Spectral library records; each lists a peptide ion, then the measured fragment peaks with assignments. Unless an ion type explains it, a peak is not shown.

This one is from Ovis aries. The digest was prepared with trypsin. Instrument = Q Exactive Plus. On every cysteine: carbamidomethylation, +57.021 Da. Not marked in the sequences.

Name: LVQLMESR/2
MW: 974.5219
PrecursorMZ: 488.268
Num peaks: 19
72.081 251 V immonium
84.045 85 E-H2O immonium
86.097 999 L/I immonium
101.071 59 Q immonium
102.055 39 E immonium
104.053 70 M immonium
112.087 21 R-NH3 immonium
158.093 34 y1-NH3
175.119 156 y1
185.165 87 a2
213.160 21 b2
245.129 16 y2-NH3
262.152 34 y2
341.220 16 b3
373.186 26 y3-H2O
522.232 26 y4
635.317 33 y5
763.375 33 y6
862.451 23 y7
Estimated confidence: 99%

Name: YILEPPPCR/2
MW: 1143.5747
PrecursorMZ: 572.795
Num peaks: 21
84.045 119 E-H2O immonium
86.097 999 L/I immonium
102.055 82 E immonium
112.087 57 R-NH3 immonium
133.043 58 C(cam) immonium
136.076 745 Y immonium
158.091 85 y1-NH3
175.119 439 y1
249.160 553 a2
265.132 54 y4²⁺
277.154 319 b2
313.657 139 y5²⁺
390.241 40 b3
432.202 94 y3
512.228 63 y4-NH3
529.254 143 y4
609.281 82 y5-NH3
626.307 857 y5
755.349 46 y6
810.439 34 b7
868.431 143 y7
Estimated confidence: 99%

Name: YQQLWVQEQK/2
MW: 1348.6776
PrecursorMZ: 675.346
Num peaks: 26
101.071 476 Q immonium
102.055 42 E immonium
129.102 265 y1-H2O
130.086 58 y1-NH3
136.076 999 Y immonium
147.113 176 y1
159.092 147 W immonium
257.159 47 y2-H2O
258.145 98 y2-NH3
275.103 91 b2-NH3
275.171 68 y2
292.129 288 b2
357.178 32 internal-VQE
386.204 91 y3-H2O
403.160 43 b3-NH3
404.213 62 y3
414.215 38 internal-WVQ
420.187 101 b3
514.260 80 y4-H2O
515.243 114 y4-NH3
532.272 138 y4
631.342 160 y5
817.419 175 y6
930.505 84 y7
1041.536 50 y8-NH3
1058.564 54 y8
Estimated confidence: 99%